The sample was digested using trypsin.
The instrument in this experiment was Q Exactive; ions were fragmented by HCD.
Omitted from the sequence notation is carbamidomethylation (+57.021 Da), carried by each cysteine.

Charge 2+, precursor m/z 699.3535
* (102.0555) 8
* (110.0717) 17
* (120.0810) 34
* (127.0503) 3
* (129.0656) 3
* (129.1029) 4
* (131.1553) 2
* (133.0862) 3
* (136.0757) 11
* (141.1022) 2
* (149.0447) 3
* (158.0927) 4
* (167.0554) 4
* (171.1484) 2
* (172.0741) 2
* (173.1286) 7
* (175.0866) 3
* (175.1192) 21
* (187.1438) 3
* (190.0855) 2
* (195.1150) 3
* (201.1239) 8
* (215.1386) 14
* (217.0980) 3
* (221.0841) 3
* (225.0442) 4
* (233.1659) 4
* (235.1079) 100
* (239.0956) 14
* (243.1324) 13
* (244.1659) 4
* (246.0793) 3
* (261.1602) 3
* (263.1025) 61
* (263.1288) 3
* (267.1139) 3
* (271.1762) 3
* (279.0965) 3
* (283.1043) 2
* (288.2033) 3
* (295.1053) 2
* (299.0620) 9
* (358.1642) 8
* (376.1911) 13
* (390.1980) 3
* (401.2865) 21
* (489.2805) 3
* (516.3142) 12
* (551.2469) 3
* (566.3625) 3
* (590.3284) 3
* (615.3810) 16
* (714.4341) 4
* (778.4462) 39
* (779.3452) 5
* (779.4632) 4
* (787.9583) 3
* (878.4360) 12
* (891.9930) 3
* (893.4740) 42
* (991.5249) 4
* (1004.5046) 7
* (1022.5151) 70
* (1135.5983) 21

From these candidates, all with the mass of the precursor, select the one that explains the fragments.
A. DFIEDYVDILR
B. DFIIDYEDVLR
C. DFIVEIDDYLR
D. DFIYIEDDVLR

A, namely DFIEDYVDILR. The b and y ions that match come to 11 for A, 7 for B, 6 for C and 6 for D.

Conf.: 0.99
Matched peaks: 102.06 imm. E, 120.08 imm. F, 136.08 imm. Y, 158.09 y1-NH3+, 175.12 y1+, 215.14 int IE-CO, 233.17 int FI-CO, 235.11 a2+, 243.13 int IE, 261.16 int FI, 263.10 b2+, 271.18 y2-NH3+, 279.10 int DY, 288.20 y2+, 376.19 b3+, 401.29 y3+, 516.31 y4+, 615.38 y5+, 778.45 y6+, 893.47 y7+, 1004.50 y8-H2O+, 1022.52 y8+, 1135.60 y9+